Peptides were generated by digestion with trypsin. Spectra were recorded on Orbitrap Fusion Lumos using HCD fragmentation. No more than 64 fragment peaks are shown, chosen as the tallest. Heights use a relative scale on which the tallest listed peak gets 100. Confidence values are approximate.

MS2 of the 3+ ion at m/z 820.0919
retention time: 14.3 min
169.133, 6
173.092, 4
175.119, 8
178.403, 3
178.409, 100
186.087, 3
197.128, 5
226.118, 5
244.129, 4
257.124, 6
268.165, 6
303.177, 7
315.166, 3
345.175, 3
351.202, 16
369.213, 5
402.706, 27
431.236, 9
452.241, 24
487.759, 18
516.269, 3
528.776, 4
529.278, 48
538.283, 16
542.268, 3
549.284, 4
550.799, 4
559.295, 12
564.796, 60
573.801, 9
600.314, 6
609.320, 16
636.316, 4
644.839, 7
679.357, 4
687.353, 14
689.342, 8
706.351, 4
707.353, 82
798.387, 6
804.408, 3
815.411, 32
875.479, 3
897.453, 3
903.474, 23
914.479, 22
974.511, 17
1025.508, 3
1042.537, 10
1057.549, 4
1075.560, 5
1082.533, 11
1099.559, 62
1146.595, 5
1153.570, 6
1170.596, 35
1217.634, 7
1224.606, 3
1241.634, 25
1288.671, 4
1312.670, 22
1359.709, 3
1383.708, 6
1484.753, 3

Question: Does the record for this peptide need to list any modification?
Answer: Yes, this peptide carries a TMTpro tag on the N-terminus.

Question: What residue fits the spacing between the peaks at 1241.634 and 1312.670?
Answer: Here the gap is 71.036, a match for alanine (A) with its residue mass of 71.037.

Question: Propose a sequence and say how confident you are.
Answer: [TMTpro]-EDSAPVATAAAAGQVQQQQQR
P(correct): 99%
Runners-up: n/a

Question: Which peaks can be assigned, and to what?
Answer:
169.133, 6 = int. PV-CO
173.092, 4 = int. AT
175.119, 8 = y1+
178.403, 3 = n/a
178.409, 100 = n/a
186.087, 3 = int. GQ
197.128, 5 = int. PV
226.118, 5 = int. ATA-H2O
244.129, 4 = int. ATA
257.124, 6 = int. QQ
268.165, 6 = int. APV
303.177, 7 = y2+
315.166, 3 = int. ATAA
345.175, 3 = n/a
351.202, 16 = n/a
369.213, 5 = int. PVAT
402.706, 27 = n/a
431.236, 9 = y3+
452.241, 24 = n/a
487.759, 18 = n/a
516.269, 3 = n/a
528.776, 4 = n/a
529.278, 48 = n/a
538.283, 16 = n/a
542.268, 3 = y4-NH3+
549.284, 4 = b2+
550.799, 4 = n/a
559.295, 12 = y4+
564.796, 60 = n/a
573.801, 9 = n/a
600.314, 6 = n/a
609.320, 16 = n/a
636.316, 4 = b3+
644.839, 7 = n/a
679.357, 4 = a4+
687.353, 14 = y5+
689.342, 8 = b4-H2O+
706.351, 4 = n/a
707.353, 82 = b4+
798.387, 6 = y6-NH3+
804.408, 3 = b5+
815.411, 32 = y6+
875.479, 3 = a6+
897.453, 3 = y7-NH3+
903.474, 23 = b6+
914.479, 22 = y7+
974.511, 17 = b7+
1025.508, 3 = y8-NH3+
1042.537, 10 = y8+
1057.549, 4 = b8-H2O+
1075.560, 5 = b8+
1082.533, 11 = y9-NH3+
1099.559, 62 = y9+
1146.595, 5 = b9+
1153.570, 6 = y10-NH3+
1170.596, 35 = y10+
1217.634, 7 = b10+
1224.606, 3 = y11-NH3+
1241.634, 25 = y11+
1288.671, 4 = b11+
1312.670, 22 = y12+
1359.709, 3 = b12+
1383.708, 6 = y13+
1484.753, 3 = y14+